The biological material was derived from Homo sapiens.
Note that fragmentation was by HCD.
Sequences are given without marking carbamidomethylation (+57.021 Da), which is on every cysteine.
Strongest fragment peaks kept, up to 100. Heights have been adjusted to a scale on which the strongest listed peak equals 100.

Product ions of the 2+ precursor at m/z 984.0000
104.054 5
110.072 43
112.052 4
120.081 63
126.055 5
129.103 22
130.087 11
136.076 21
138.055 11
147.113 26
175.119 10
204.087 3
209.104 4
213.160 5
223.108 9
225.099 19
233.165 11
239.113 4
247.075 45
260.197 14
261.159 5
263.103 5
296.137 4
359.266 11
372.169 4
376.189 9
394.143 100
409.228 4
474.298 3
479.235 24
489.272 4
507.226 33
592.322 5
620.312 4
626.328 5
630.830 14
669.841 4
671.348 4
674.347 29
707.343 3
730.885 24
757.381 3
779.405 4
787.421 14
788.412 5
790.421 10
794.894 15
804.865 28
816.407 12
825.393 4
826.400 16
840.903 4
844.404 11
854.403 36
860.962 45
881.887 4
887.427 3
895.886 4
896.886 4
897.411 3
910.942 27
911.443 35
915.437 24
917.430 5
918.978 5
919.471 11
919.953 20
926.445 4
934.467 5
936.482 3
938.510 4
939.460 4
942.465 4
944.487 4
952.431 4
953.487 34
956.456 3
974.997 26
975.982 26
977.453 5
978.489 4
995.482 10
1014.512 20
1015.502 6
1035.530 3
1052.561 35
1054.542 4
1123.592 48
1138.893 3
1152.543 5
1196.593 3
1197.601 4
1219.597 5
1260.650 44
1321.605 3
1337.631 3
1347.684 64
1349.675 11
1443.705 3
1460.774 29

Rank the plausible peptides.
MDFILSHAVYCRDVLK (almost certain, 99%)

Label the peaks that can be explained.
147.113 (y1), 260.197 (y2), 359.266 (y3), 474.298 (y4), 790.421 (y6), 953.487 (y7), 1052.561 (y8), 1123.592 (y9), 1260.650 (y10), 630.830 (y10++), 1347.684 (y11), 674.347 (y11++), 1460.774 (y12), 730.885 (y12++), 787.421 (y13++), 860.962 (y14++), 247.075 (b2), 394.143 (b3), 507.226 (b4), 620.312 (b5), 707.343 (b6), 844.404 (b7), 915.437 (b8), 1014.512 (b9), 804.865 (b13++), 854.403 (b14++), 910.942 (b15++), 129.103 (y1-H2O), 130.087 (y1-NH3), 1035.530 (y8-NH3), 826.400 (b7-H2O), 479.235 (a4), 816.407 (a7), 974.997 (precursor-H2O++), 209.104 (int HA), 213.160 (int VL), 225.099 (int SH), 233.165 (int FI-CO), 261.159 (int FI), 263.103 (int DF), 296.137 (int SHA), 376.189 (int DFI), 489.272 (int DFIL), 104.054 (M immonium), 110.072 (H immonium), 120.081 (F immonium), 136.076 (Y immonium), 911.443 (b15++ iso1)

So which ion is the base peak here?
Ion: b3. m/z: 394.143. Corresponds to the first 3 residues (MDF), charge 1+.

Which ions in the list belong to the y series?
y1, y2, y3, y4, y6, y7, y8, y9, y10, y11, y12, y13 and y14.